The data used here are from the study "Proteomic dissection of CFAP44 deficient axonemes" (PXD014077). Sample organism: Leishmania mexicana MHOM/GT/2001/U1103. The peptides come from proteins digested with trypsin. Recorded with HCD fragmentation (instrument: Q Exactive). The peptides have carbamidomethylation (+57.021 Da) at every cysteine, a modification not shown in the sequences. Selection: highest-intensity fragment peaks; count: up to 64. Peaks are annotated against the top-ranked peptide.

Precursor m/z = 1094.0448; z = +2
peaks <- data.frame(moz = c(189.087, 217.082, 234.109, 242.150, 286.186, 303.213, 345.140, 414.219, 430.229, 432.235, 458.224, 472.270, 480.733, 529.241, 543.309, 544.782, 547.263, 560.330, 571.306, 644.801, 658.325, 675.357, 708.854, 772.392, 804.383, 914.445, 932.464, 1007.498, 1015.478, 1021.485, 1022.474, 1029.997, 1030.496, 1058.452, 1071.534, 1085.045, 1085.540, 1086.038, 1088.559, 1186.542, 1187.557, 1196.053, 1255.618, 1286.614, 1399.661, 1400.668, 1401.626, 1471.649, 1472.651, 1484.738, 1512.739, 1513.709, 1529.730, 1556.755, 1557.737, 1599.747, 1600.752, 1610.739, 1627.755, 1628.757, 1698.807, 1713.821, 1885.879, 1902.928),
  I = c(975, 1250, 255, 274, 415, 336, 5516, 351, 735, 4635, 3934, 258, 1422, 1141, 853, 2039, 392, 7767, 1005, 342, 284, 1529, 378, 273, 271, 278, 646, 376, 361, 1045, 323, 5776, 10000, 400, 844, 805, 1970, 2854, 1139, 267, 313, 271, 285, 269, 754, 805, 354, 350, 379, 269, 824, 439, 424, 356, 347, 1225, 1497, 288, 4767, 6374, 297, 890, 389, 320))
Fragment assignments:
303.213  y2 +RK
560.330  y4 +AW
675.357  y5 +D
932.464  y7 +QE
1088.559  y8 +R
708.854  y11++ +NVD
217.082  b2 +SE
345.140  b3 +Q
458.224  b4 +L
571.306  b5 +I
1255.618  b11
1512.739  b13 +QE
1627.755  b14 +D
1698.807  b15 +A
286.186  y2-NH3
472.270  y3-NH3
543.309  y4-NH3
658.325  y5-NH3
914.445  y7-H2O
1071.534  y8-NH3
1399.661  y11-NH3
1599.747  y13-NH3
1610.739  b14-NH3
189.087  a2
430.229  a4
1484.738  a13
1085.045  prec-H2O++
242.150  int QL
1085.540  prec-H2O++ M+1
1086.038  prec-H2O++ M+2
1400.668  y11-NH3 M+1
1600.752  y13-NH3 M+1
1628.757  b14 M+1
Hits:
1. SEQLIAENVDRQEDAWRK (secure)
Modified residues: none | Chemical formula: C92H147N29O33 | Theoretical neutral mass: 2186.0716 Da | Share of listed intensity explained: 60% | Protein: Paraflagellar rod protein 2C (LMXM_16_1430, E9AQV6) | Organism: Leishmania mexicana